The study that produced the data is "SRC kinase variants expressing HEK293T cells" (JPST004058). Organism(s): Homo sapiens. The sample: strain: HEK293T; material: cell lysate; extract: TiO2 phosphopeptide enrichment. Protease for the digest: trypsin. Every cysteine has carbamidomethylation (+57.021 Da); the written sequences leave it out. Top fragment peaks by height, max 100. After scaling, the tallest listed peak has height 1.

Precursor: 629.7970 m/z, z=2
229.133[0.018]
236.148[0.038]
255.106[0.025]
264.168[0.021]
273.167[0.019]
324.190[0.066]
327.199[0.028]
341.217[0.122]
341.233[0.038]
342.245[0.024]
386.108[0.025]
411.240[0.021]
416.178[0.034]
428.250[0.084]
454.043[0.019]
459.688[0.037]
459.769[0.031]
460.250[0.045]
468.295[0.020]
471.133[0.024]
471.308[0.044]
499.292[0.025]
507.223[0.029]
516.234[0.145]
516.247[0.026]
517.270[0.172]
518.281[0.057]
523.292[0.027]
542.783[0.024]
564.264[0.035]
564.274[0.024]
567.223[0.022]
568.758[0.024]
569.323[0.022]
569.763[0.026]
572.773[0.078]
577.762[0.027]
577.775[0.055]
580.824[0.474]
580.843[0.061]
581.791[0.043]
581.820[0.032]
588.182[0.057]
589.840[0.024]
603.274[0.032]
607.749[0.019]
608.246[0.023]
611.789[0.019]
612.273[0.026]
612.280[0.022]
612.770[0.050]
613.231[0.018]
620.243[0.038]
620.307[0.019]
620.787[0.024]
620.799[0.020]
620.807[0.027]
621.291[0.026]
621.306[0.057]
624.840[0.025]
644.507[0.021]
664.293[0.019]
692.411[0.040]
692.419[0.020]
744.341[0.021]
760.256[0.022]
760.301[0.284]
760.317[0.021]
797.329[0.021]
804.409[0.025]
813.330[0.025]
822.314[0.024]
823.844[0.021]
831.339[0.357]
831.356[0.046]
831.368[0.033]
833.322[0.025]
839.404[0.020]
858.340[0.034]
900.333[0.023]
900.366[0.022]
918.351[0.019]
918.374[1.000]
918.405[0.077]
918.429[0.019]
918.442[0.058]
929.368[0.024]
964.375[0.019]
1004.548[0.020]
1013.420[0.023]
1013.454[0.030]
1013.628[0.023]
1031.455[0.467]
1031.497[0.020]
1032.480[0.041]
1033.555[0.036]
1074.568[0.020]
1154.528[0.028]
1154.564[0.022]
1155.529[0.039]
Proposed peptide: NLLSAY[Phospho]GEVGR
P(correct): 0.99
Formula: C51H84N15O20P | Calculated monoisotopic mass: 1257.5755 Da | Cleavages seen: 7 of 10 | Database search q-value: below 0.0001 | Protein: Activator of basal transcription 1 (ABT1, Q9ULW3) | Taxon: Homo sapiens | Stretches of unproven order: E8-R11
Peak assignments: 324.190 [b3-NH3] | 341.217 [b3] | 416.178 [y7^2] | 428.250 [b4] | 459.688 [y8^2] | 460.250 [y4] | 499.292 [b5] | 507.223 [y9-H2O^2] | 516.234 [y9^2] | 517.270 [y5] | 564.264 [y10-NH3^2] | 572.773 [y10^2] | 620.787 [p-H2O^2] | 621.291 [p-NH3^2] | 760.301 [y6] | 813.330 [y7-H2O] | 831.339 [y7] | 900.366 [y8-H2O] | 918.374 [y8] | 1013.454 [y9-H2O] | 1031.455 [y9]